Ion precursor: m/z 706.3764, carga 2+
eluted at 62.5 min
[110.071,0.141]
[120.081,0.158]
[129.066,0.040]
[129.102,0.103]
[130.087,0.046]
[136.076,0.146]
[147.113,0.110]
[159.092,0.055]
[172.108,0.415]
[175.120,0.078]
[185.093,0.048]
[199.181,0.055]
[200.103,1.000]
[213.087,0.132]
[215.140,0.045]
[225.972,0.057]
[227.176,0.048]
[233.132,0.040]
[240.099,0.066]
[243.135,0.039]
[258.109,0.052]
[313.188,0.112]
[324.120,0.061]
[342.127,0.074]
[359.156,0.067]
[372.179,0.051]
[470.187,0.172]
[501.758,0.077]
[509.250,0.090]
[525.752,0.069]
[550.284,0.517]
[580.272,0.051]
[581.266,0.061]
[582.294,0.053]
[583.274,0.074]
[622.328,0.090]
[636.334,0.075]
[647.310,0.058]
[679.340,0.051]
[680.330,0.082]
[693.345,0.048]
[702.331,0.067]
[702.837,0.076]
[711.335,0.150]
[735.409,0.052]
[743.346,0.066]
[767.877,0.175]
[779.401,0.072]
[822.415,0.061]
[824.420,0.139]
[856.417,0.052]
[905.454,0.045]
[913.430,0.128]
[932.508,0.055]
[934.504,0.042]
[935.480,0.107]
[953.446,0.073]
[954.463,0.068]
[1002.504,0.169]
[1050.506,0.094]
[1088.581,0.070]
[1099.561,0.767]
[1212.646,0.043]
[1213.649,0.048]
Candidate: [+57.0215]-AAIPPAIQEWMK
Conf.: leaning
Measured neutral mass: 1410.738 Da
Peak annotations: 200.103 = b2 | 1099.561 = y9 | 550.284 = y9(2+) | 172.108 = a2 | 1002.504 = y8 | 313.188 = b3 | 147.113 = y1 | 129.102 = y1-H2O | 501.758 = y8(2+) | 636.334 = internal PPAIQE | 240.099 = internal QE-H2O | 159.092 = imm W | 258.109 = internal QE | 1213.649 = y10 M+1 | 130.087 = y1-NH3 | 905.454 = y7 | 1212.646 = y10 | 129.066 = b1

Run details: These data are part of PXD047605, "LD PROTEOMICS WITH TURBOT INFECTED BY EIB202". Organism: Scophthalmus maximus. Sample details: material: liver lipid droplets; time: 48 hours post-injection; treatment: PBS injection (control). Cleavage enzyme: trypsin. Recorded with HCD fragmentation (instrument: Q Exactive HF).